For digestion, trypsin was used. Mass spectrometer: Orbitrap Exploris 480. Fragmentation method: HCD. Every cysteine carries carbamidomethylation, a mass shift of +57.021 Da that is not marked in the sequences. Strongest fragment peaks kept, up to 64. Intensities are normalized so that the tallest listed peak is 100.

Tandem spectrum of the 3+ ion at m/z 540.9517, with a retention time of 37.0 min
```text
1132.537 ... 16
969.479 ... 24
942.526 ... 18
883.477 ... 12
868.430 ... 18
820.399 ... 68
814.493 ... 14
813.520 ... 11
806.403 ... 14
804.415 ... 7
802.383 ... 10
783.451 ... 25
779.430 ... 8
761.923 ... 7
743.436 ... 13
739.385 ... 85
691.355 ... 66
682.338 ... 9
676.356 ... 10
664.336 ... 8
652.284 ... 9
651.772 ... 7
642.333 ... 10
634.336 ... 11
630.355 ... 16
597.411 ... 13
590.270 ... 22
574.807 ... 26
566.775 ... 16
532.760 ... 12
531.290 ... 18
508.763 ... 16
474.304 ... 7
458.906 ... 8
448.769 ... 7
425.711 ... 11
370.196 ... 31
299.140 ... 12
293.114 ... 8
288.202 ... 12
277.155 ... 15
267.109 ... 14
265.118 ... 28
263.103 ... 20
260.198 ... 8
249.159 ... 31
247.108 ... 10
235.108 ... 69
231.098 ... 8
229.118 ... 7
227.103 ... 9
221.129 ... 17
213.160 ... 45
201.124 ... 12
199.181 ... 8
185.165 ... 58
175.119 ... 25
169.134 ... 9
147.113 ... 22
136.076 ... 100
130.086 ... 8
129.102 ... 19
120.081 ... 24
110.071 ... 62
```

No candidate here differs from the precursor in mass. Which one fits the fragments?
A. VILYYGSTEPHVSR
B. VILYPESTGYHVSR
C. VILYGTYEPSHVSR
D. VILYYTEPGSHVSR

D, that is, VILYYTEPGSHVSR. Matched b and y ion counts: 5 for A, 4 for B, 4 for C and 9 for D.

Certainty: secure
Labelled peaks: [(110.071, "Imm-H"), (136.076, "Imm-Y"), (175.119, "y1"), (185.165, "a2"), (213.160, "b2"), (370.196, "y7²⁺"), (425.711, "y8-H2O²⁺"), (566.775, "y10²⁺"), (642.333, "y6"), (739.385, "y7"), (868.430, "y8"), (969.479, "y9"), (1132.537, "y10")]
Likely also present: DFEGCSVLR (2+), giving b2 263.103, y2 288.202, y4 474.304, y5 634.336, y6 691.355, y7 820.399